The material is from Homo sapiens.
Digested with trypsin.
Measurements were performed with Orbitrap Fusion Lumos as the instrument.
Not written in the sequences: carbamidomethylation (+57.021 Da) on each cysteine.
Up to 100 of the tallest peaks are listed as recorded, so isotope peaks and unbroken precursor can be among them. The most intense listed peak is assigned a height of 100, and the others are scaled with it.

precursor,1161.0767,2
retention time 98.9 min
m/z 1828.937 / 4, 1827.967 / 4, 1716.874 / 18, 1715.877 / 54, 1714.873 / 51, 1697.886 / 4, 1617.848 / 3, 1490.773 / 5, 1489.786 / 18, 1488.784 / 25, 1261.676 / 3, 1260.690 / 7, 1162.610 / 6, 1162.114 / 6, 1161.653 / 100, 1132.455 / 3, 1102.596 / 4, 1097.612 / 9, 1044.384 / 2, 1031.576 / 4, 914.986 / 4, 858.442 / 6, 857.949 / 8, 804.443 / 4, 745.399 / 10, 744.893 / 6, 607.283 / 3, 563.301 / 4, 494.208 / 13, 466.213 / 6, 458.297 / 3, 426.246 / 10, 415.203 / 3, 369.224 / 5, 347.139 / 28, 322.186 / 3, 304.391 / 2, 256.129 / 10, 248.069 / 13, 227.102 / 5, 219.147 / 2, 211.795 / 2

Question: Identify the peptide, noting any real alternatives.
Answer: SCVFLPEPMGTANIQLHGPPR
Confidence in the match: 99%

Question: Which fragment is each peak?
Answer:
| m/z | ion |
|---|---|
| 1715.88 | y16 13C |
| 1714.87 | y16 |
| 347.14 | b3 |
| 1488.78 | y14 |
| 1489.79 | y14 13C |
| 1716.87 | y16 13C2 |
| 494.21 | b4 |
| 248.07 | b2 |
| 426.25 | y4 |
| 745.40 | y14^2 13C |
| 857.95 | y16^2 |
| 1260.69 | y12 |
| 466.21 | a4 |
| 744.89 | y14^2 |
| 369.22 | y3 |
| 227.10 | PE internal |
| 1827.97 | y17 |
| 563.30 | y5 |
| 804.44 | y7 |
| 1102.60 | y10 |
| 1031.58 | y9 |
| 607.28 | b5 |
| 1617.85 | y15 |

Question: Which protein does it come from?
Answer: Basigin (BSG, P35613), residues 202 to 222.

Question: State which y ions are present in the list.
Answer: y3, y4, y5, y7, y9, y10, y12, y14, y15, y16 and y17.